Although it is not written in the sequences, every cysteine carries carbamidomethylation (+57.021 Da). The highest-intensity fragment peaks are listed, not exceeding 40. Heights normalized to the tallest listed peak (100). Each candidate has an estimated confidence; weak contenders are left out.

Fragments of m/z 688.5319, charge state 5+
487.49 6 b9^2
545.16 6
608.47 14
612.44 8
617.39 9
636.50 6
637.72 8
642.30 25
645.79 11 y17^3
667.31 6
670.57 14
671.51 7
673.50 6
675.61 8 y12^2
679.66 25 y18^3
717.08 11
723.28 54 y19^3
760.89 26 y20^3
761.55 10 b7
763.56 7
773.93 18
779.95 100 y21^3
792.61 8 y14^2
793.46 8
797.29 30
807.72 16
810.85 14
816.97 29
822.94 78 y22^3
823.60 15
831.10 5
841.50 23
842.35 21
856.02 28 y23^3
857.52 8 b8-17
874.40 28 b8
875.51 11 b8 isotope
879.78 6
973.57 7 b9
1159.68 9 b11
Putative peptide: VLNDDFGLVEGLMTTIHAYTGDQNTQDAPHR[Label:13C(6)15N(4)], fairly high, 90%
PTMs: a heavy SILAC label on R31
Formula: C141[13C]6H226N38[15N]4O51S
Backbone bonds with an ion: 10 of 30
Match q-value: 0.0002
Order not fixed by the main ion series: V1-G7, T15-H17, A18-Y19, T20-R31

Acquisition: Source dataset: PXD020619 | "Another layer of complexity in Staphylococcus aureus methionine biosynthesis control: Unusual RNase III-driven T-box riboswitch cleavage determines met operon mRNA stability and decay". The sample comes from Staphylococcus aureus subsp. aureus str. Newman. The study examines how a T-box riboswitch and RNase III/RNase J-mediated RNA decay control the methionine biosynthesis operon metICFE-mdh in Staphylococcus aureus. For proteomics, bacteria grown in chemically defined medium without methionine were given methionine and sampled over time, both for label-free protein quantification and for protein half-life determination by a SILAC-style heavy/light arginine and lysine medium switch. Enzymatic digestion was performed using trypsin. The spectra were recorded with CID fragmentation. Expect fragment mass errors of up to 0.5 m/z.